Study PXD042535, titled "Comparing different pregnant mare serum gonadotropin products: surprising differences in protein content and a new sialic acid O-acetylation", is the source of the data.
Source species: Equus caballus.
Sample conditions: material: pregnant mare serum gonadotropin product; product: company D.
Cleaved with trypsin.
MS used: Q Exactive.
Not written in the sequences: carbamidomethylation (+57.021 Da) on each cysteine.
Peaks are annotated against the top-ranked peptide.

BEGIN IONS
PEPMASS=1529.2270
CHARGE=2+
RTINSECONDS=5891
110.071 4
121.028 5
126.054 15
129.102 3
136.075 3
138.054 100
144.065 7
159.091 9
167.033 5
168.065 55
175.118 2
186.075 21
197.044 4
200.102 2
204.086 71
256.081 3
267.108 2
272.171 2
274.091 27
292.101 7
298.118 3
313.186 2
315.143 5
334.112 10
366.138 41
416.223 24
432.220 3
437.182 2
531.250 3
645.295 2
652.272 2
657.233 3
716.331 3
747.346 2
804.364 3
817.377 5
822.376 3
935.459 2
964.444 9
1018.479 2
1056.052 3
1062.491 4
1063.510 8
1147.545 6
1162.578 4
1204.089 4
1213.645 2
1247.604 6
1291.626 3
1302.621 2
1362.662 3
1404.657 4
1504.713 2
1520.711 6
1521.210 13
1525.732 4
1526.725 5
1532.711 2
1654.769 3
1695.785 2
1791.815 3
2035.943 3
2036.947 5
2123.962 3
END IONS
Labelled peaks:
175.118 y1 +R
272.171 y2 +P
416.223 y4 +SG
531.250 y5 +D
645.295 y6 +N
716.331 y7 +A
817.377 y8 +T
964.444 y9 +F
1063.510 y10 +V
1162.578 y11 +V
1291.626 y12 +E
1362.662 y13 +A
1525.732 y14 +Y
1654.769 y15 +E
1791.815 y16 +H
2035.943 y18 +PF
1018.479 y18^2+
437.182 b3 +SYW
652.272 b5 +QS
822.376 b7 +LG
935.459 b8 +I
1532.711 b13
1695.785 b14 +Y
1302.621 y24-NH3^2+
747.346 b6-H2O
804.364 b7-H2O
1504.713 a13
1520.711 precursor-NH3^2+
110.071 Imm-H
136.075 Imm-Y
159.091 Imm-W
1521.210 precursor-NH3^2+ isotope
1526.725 y14 isotope
2036.947 y18 isotope
Assignment: SYWQSLGISPFHEYAEVVFTANDSGPR [near certain, 99%]
Intensity explained: 26%; Bond coverage: 20 of 26; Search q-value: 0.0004; Protein match: Transthyretin (TTR, F6UL68); Residues: 97-123; Species: Equus caballus; Measured neutral mass: 3056.439 Da; Order not fixed by the main ion series: S1-W3, Q4-S5, L6-G7, P10-F11, S24-G25